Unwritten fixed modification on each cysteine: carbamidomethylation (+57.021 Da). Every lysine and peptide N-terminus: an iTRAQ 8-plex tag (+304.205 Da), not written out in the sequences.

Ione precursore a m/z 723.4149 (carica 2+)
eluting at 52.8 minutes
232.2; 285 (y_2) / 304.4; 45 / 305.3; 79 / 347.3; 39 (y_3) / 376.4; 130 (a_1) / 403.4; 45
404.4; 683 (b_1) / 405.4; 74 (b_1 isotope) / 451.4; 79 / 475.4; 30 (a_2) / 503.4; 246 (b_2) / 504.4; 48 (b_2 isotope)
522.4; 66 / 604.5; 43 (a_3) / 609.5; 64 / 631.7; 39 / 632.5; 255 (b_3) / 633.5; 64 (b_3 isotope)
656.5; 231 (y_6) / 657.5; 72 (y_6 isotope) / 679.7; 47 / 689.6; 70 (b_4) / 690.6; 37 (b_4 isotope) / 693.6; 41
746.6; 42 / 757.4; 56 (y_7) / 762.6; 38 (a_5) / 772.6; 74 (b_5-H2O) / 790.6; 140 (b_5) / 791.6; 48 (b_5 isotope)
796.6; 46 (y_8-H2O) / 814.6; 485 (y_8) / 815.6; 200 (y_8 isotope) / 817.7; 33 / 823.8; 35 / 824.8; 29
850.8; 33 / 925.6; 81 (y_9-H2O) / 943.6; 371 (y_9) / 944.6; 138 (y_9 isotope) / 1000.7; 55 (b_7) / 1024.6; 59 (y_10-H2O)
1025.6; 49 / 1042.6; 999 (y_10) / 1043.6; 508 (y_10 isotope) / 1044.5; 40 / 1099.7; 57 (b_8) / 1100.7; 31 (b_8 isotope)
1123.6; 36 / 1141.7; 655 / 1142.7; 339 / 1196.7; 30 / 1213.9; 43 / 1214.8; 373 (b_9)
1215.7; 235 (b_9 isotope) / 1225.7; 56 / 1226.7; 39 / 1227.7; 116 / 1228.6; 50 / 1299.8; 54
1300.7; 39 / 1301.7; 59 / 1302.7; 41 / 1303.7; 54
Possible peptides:
- VVEGTPLVDGR (99%)
Modified residues: only the fixed ones
Formula: C56[13C]7H108N17[15N]O20
Theoretical neutral mass: 1444.8192 Da
Mass error: -2.8 ppm
Explained intensity: 73%
Bond coverage: 8 of 10
Measured neutral mass: 1444.815 Da

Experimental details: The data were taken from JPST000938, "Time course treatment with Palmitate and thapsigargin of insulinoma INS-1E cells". The sample is from Rattus rattus. Recorded for this sample: material: INS-1E insulinoma cells; strain: INS-1E. Cleaved with trypsin. The instrument was LTQ Orbitrap Velos, and the fragmentation method was CID. Fragment masses are of low resolution, good to about 0.5 m/z.